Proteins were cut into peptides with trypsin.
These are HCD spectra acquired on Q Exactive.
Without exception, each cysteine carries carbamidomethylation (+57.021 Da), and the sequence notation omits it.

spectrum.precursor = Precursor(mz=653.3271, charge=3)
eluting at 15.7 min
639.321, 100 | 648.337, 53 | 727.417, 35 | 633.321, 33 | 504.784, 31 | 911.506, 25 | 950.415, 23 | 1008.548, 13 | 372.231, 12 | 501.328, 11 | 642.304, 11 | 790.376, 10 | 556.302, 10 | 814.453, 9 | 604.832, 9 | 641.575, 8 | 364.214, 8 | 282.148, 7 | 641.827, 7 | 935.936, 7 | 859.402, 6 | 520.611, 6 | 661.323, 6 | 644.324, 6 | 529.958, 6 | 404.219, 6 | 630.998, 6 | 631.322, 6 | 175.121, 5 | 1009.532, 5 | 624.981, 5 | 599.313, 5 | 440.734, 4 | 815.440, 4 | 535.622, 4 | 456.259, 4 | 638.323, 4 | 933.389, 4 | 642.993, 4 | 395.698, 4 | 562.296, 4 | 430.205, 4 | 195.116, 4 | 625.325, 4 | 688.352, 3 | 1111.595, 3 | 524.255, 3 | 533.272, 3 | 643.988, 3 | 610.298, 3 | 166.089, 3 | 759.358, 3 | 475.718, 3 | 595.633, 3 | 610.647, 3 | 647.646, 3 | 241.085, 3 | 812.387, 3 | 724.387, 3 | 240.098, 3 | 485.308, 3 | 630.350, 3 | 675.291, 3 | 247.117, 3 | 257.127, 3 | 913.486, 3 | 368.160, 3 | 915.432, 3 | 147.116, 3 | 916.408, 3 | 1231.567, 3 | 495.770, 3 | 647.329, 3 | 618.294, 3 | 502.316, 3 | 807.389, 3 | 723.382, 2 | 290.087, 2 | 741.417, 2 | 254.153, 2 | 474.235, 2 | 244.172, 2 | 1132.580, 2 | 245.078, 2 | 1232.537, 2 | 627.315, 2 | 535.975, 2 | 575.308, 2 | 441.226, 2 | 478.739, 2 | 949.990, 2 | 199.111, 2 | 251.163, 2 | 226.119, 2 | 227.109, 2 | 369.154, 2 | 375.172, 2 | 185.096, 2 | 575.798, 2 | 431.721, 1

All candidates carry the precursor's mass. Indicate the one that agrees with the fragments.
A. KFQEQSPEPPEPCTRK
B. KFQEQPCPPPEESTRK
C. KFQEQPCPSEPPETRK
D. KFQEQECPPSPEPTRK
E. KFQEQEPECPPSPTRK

The answer is D, KFQEQECPPSPEPTRK. Ion types: b and y; matched: 6 for A, 4 for B, 7 for C, 15 for D and 6 for E.

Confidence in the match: very strong
Matched peaks: 147.12 y1; 251.16 y4++; 282.15 internal-PPS; 364.21 y6++; 395.70 b6++; 456.26 y8++; 475.72 b7++; 495.77 y9-H2O++; 501.33 y4; 504.78 y9++; 533.27 b4; 575.80 y10-H2O++; 630.35 y5; 647.33 precursor-H2O+++; 647.65 precursor-NH3+++; 661.32 b5; 727.42 y6; 790.38 b6; 814.45 y7; 911.51 y8; 915.43 y15++; 933.39 b7-NH3; 950.42 b7; 1008.55 y9; 1231.57 b10